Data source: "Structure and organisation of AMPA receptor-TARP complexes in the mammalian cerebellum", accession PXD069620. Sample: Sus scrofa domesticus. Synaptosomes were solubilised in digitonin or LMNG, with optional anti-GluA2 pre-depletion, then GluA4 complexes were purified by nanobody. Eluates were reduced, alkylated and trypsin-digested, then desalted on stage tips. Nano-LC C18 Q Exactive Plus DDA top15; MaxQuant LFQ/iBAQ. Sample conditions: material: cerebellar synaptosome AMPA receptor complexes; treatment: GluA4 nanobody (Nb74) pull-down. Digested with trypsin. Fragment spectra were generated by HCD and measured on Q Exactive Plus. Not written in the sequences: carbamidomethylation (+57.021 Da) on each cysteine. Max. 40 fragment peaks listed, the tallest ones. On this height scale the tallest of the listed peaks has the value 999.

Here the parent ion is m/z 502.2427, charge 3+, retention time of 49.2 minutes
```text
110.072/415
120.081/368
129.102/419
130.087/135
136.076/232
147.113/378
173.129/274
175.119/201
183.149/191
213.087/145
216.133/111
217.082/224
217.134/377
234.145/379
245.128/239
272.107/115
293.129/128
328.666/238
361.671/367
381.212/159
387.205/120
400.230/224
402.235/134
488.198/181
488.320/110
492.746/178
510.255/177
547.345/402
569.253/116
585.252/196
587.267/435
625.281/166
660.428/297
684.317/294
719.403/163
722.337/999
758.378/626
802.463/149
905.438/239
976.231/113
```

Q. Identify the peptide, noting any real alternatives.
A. DEDKVPVPDEFSK
Estimated confidence: 0.99

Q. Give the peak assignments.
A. 722.34 -> y6, 587.27 -> b5, 129.10 -> y1-H2O, 234.15 -> y2, 147.11 -> y1, 120.08 -> F immonium, 361.67 -> y6++, 684.32 -> b6, 217.08 -> a2, 488.20 -> b4, 510.26 -> y4, 625.28 -> y5, 381.21 -> y3, 213.09 -> internal-PD, 130.09 -> y1-NH3, 569.25 -> b5-H2O, 216.13 -> y2-H2O

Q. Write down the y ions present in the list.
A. y1, y2, y3, y4, y5 and y6.

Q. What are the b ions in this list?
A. b4, b5 and b6.

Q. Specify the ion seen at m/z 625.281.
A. The peak at m/z 625.281 is assigned to y5, which represents the last 5 residues (DEFSK), charge 1+.